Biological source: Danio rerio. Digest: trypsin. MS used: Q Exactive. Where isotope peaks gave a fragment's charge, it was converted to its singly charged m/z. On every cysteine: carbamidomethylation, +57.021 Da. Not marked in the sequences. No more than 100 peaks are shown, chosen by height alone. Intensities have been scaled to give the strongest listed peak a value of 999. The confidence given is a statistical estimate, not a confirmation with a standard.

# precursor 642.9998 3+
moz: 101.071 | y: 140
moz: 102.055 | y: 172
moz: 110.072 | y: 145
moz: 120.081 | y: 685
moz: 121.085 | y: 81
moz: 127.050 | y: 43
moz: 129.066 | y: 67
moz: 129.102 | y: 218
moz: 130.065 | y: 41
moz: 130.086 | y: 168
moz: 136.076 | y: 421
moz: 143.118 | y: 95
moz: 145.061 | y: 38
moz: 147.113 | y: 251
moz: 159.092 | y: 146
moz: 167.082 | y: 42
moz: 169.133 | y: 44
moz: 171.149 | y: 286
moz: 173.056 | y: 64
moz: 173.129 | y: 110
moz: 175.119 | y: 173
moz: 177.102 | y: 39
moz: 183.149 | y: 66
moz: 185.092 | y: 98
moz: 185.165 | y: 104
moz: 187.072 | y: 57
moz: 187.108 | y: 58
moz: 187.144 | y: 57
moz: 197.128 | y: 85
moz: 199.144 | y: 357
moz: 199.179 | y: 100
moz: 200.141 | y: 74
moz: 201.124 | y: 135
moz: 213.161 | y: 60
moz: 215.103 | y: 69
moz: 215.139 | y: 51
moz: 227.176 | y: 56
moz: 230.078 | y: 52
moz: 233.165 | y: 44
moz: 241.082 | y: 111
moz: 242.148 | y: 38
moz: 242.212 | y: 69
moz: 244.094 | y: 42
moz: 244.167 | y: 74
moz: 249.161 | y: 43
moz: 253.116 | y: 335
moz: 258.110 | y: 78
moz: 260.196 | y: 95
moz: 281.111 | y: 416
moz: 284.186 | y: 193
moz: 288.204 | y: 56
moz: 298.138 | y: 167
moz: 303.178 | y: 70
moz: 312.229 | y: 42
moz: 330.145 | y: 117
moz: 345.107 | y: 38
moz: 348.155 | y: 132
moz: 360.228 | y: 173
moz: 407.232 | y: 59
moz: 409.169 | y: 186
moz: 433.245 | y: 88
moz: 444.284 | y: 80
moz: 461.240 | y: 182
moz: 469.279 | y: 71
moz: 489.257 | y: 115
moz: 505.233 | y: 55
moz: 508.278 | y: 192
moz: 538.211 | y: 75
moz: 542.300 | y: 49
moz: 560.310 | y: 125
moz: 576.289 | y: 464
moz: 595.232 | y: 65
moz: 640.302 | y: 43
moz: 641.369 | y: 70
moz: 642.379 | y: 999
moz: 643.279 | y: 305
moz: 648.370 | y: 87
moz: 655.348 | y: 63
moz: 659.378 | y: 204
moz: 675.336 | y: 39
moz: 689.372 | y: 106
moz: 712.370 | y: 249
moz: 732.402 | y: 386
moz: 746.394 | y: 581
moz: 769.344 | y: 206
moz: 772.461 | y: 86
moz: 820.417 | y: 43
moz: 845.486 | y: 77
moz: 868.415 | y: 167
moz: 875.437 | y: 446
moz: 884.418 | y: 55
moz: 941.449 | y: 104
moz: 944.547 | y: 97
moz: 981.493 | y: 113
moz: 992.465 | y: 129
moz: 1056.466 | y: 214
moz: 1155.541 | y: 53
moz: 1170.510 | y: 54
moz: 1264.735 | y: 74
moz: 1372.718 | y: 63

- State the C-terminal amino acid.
  K (lysine).

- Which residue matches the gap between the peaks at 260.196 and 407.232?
  Difference 147.036, in line with methionine (M) with oxidation (residue mass 147.035).

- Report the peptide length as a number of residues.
  Number of residues: 18.

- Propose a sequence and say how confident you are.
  {"VVLPSYLVDGGDGFTM[Oxidation]IK": "confident, 99%"}

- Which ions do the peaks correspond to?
  120.08 -> immonium F | 121.09 -> immonium F isotope | 129.10 -> y1-H2O | 130.09 -> y1-NH3 | 136.08 -> immonium Y | 147.11 -> y1 | 171.15 -> a2 | 199.14 -> b2 | 230.08 -> int(DGG) | 260.20 -> y2 | 312.23 -> b3 | 330.15 -> int(PSY-H2O) | 345.11 -> int(DGGD) | 348.16 -> int(PSY) | 407.23 -> y3 | 444.28 -> y4-CH4SO | 461.24 -> int(LPSY) | 508.28 -> y4 | 560.31 -> int(PSYLV) | 641.37 -> b6-H2O | 648.37 -> y6-CH4SO | 655.35 -> y5 | 659.38 -> b6 | 675.34 -> int(PSYLVD) | 712.37 -> y6 | 772.46 -> b7 | 820.42 -> y8-CH4SO | 884.42 -> y8 | 992.47 -> y10-CH4SO | 1056.47 -> y10 | 1155.54 -> y11